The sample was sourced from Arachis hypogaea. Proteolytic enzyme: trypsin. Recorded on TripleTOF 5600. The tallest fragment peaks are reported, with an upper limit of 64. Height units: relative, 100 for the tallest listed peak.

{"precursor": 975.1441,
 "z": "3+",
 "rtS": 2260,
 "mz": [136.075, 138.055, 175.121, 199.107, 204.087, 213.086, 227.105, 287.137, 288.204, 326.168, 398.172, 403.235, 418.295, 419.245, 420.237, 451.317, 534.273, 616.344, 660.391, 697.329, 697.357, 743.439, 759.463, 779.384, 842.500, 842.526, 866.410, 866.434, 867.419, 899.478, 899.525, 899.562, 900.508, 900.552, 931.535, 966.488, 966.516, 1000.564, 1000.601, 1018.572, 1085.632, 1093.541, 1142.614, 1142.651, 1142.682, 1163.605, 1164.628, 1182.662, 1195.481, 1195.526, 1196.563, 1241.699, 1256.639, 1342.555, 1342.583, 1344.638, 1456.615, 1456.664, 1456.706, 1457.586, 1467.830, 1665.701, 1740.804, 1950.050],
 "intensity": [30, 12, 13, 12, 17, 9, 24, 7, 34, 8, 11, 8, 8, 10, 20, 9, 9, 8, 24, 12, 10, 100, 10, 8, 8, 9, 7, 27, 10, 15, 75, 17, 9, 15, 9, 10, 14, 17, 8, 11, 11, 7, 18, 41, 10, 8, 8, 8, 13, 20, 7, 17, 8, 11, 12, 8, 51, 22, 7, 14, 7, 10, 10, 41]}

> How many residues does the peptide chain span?
24 residues long.

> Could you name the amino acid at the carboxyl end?
R, that is, arginine.

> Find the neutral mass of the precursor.
First m/z − 1.00728, then × 3: 2922.410 Da.

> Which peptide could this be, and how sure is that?
(+304.21)-DNYYDYGFNPEVGSVGVPVASTIR
Chance of being right: 0.99
Could also be: n/a

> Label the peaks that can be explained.
743.439,y7+
899.525,y9+
1456.615,b9+
1142.651,y12+
288.204,y2+
136.075,Y immonium
420.237,b1+
1195.526,b7+
1241.699,y13+
175.121,y1+
1342.583,b8+
1085.632,y11+
1665.701,b11-NH3+
966.488,y19-NH3++
697.357,b3+
534.273,b2+
326.168,internal PEV
842.500,y8+
1467.830,y15+

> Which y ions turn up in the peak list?
y1, y2, y7, y8, y9, y11, y12, y13 and y15.

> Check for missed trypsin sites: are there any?
None.

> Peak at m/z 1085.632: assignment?
For m/z 1085.632, the assignment is y11+: the last 11 residues (SVGVPVASTIR), charge 1+.